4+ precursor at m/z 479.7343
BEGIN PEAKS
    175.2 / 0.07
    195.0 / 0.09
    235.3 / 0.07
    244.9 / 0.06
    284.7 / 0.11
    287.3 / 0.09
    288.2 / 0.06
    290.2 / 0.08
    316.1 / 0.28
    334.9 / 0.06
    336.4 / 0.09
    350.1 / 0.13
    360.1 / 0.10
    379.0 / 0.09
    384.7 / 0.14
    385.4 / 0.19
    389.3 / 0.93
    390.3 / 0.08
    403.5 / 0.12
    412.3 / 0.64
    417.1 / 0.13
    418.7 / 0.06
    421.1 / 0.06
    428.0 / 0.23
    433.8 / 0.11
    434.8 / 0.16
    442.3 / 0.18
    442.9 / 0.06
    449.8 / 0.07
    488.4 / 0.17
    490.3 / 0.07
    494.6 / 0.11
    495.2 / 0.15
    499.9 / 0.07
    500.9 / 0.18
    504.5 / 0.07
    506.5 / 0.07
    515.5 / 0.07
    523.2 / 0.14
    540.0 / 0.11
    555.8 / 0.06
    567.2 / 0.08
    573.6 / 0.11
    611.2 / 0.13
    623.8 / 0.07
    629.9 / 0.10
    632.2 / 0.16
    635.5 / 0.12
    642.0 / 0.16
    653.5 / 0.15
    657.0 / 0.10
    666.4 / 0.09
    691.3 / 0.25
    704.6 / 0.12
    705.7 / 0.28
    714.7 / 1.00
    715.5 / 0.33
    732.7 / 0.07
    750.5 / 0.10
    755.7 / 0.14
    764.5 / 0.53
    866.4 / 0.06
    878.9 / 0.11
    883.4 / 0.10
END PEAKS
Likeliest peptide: [Carbamidomethyl]-HAHGDQYKATDFVVDR (unlikely); or HAH[Carbamidomethyl]GDQYKATDFVVDR (unlikely); or H[Carbamidomethyl]AHGDQYKATDFVVDR (unlikely)
The doubt is over which residue is modified.
Precursor neutral mass: 1914.908 Da
Matched peaks, taking the likeliest candidate:
y1 175.2
y2 290.2
y3 389.3
y4 488.4
y4 2+ 244.9
y5 635.5
y6 750.5
b7 866.4
b7 2+ 433.8
b12 2+ 714.7
b13 2+ 764.5
y3 isotope 390.3

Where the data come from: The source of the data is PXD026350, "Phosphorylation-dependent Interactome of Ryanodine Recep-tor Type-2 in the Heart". The sample material stems from Mus musculus. Sample details: material: heart ventricle lysate. Protein cleavage by trypsin. MS2 spectra: CID, acquired on LTQ Orbitrap Discovery. MS2 resolution: low (0.5 m/z tolerance).